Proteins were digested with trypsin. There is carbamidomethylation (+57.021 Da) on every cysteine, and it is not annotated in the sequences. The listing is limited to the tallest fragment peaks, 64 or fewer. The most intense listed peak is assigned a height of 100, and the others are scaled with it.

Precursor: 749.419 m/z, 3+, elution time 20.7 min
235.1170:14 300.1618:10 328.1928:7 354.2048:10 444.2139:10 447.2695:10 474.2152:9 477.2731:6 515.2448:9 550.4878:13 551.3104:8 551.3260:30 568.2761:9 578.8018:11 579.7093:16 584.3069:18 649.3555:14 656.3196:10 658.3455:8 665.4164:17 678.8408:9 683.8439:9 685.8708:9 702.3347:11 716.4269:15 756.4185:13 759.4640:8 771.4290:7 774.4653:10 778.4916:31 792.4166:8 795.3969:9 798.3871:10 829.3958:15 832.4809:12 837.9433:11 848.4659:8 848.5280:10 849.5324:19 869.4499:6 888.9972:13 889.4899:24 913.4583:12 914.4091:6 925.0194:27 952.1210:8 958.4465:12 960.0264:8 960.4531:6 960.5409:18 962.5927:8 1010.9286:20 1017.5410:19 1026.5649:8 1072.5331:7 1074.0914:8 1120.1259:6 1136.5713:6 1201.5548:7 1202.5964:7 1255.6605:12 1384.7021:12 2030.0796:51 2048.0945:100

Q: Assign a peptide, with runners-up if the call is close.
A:
1. VVEAANDLTKDELALIAAYVK	confident, 99%

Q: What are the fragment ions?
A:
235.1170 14 ?
300.1618 10 ?
328.1928 7 b3
354.2048 10 ?
444.2139 10 int. NDLT
447.2695 10 ?
474.2152 9 ?
477.2731 6 ?
515.2448 9 ?
550.4878 13 ?
551.3104 8 ?
551.3260 30 y5
568.2761 9 ?
578.8018 11 b11^2
579.7093 16 ?
584.3069 18 b6
649.3555 14 ?
656.3196 10 ?
658.3455 8 ?
665.4164 17 ?
678.8408 9 ?
683.8439 9 ?
685.8708 9 ?
702.3347 11 ?
716.4269 15 ?
756.4185 13 ?
759.4640 8 ?
771.4290 7 ?
774.4653 10 y14^2
778.4916 31 ?
792.4166 8 ?
795.3969 9 b8-17
798.3871 10 ?
829.3958 15 ?
832.4809 12 ?
837.9433 11 ?
848.4659 8 b16^2
848.5280 10 y8
849.5324 19 ?
869.4499 6 ?
888.9972 13 y16^2
889.4899 24 ?
913.4583 12 b9
914.4091 6 ?
925.0194 27 ?
952.1210 8 ?
958.4465 12 ?
960.0264 8 y18^2
960.4531 6 ?
960.5409 18 ?
962.5927 8 ?
1010.9286 20 ?
1017.5410 19 ?
1026.5649 8 ?
1072.5331 7 ?
1074.0914 8 y20^2
1120.1259 6 ?
1136.5713 6 ?
1201.5548 7 ?
1202.5964 7 ?
1255.6605 12 ?
1384.7021 12 ?
2030.0796 51 y19-18
2048.0945 100 y19

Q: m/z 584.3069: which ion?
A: The ion b6 accounts for m/z 584.3069: the first 6 residues (VVEAAN), charge 1+.

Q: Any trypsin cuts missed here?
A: 1, located after K10.